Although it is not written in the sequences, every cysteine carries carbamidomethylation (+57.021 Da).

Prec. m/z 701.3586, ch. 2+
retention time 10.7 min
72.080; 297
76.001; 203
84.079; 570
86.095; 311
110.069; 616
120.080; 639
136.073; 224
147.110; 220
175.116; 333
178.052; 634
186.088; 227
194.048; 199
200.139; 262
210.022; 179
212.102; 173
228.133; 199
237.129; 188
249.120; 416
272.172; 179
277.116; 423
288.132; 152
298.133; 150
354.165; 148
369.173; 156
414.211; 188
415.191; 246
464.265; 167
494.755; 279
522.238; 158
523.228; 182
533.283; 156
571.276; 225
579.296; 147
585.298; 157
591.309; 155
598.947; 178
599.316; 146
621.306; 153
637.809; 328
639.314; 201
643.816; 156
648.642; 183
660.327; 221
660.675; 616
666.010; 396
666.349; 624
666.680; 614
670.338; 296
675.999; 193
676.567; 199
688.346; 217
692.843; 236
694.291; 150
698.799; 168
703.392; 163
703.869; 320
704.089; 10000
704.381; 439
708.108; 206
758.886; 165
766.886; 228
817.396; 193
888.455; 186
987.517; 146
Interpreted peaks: imm(V) = 72.08, imm(K-NH3) = 84.08, imm(H) = 110.07, imm(F) = 120.08, y1 = 175.12, y2 = 272.17, b4 = 415.19, y4 = 533.28, b6 = 585.30, y5 = 670.34, prec-NH3++ = 692.84, y6 = 817.40, y7 = 888.46, y8 = 987.52
Peptide matches:
  KGNDVAFHFNPR, fairly confident
Precursor mass error: +5.5 ppm
Backbone bonds with an ion: 7 of 11
Measured neutral mass: 1400.703 Da

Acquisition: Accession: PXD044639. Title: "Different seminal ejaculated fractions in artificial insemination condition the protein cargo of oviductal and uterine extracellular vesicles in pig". The sample derives from Sus scrofa domesticus. Experimental condition: strain: Large White x Landrace crossbred sows; time: day 6 after onset of estrus or insemination; method: Agilent 6550 Q-TOF, reversed-phase C18, positive ESI, auto MS/MS. Enzymatic digestion was performed using trypsin. Note that fragmentation was by CID.